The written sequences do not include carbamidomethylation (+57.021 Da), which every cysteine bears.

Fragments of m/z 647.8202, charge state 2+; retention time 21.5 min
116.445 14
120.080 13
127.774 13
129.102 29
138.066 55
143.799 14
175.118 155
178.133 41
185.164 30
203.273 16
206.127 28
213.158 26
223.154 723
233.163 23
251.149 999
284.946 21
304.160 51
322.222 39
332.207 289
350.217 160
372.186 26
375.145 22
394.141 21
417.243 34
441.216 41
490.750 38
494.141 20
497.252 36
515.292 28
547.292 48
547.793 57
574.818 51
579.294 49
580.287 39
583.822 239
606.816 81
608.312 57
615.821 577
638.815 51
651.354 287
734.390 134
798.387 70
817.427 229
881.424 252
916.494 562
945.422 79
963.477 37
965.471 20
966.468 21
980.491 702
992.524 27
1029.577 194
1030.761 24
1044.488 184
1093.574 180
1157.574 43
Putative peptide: HLVM[+15.9949]M[+15.9949]PHIER
Est. probability: 0.99
Elemental formula: C55H91N17O15S2; Monoisotopic mass: 1293.6322 Da; Error: -4.9 ppm; Bond coverage: 8 of 9; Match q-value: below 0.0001; Source protein: Phosphoribosylformylglycinamidine synthase (purL, A5FAQ1); Location: 1173-1182; Species: Flavobacterium johnsoniae; Neutral mass: 1293.626 Da
Explained peaks: 175.118: y1 | 185.164: int(LV-CO) | 213.158: int(LV) | 223.154: a2 | 251.149: b2 | 304.160: y2 | 322.222: a3 | 332.207: b3-H2O | 350.217: b3 | 417.243: y3 | 497.252: b4 | 547.292: y9-CH4SO++ | 547.793: y9-CH4SO++ 13C | 579.294: y9++ | 580.287: b5-CH4SO | 615.821: precursor-CH4SO++ | 638.815: precursor-H2O++ | 651.354: y5 | 734.390: y6-CH4SO | 798.387: y6 | 881.424: y7-CH4SO | 945.422: y7 | 980.491: y8-CH4SO | 1044.488: y8 | 1093.574: y9-CH4SO | 1157.574: y9

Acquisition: The sample material stems from Flavobacterium johnsoniae UW101. Recorded for this sample: strain: UW101; material: soluble fraction; extract: SDS-PAGE gel bands, trypsin digest. Cleaved with trypsin. Instrument: Orbitrap Fusion Lumos.